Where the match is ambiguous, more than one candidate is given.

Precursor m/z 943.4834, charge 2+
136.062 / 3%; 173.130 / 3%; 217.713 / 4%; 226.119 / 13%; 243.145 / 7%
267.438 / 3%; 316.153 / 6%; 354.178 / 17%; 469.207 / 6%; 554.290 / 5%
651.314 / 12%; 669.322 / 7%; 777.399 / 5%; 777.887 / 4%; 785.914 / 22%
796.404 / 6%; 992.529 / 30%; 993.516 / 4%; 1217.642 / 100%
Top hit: TVDPAGQPQPVIENQHR [very likely]
Mods: none; Error: +4.3 ppm; Explained intensity: 88%; Bond coverage: 5 of 16; Organism: Brucella abortus; Precursor neutral mass: 1884.952 Da; Order taken from the database: T1-D3, P4-Q7, P8-Q9, P10-V11, I12-E13, N14-R17
Annotated peaks:
136.062 / 3% ?; 173.130 / 3% a2; 217.713 / 4% ?; 226.119 / 13% internal QP; 243.145 / 7% ?
267.438 / 3% ?; 316.153 / 6% b3; 354.178 / 17% internal QPQ; 469.207 / 6% ?; 554.290 / 5% y4
651.314 / 12% b7-H2O; 669.322 / 7% b7; 777.399 / 5% y14-NH3++; 777.887 / 4% ?; 785.914 / 22% y14++
796.404 / 6% y6; 992.529 / 30% y8; 993.516 / 4% ?; 1217.642 / 100% y10

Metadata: Source organism: Brucella abortus. Sample details: strain: 104-M; material: cells. Enzymatic digestion was performed using trypsin. What were the spectra measured on? Q Exactive.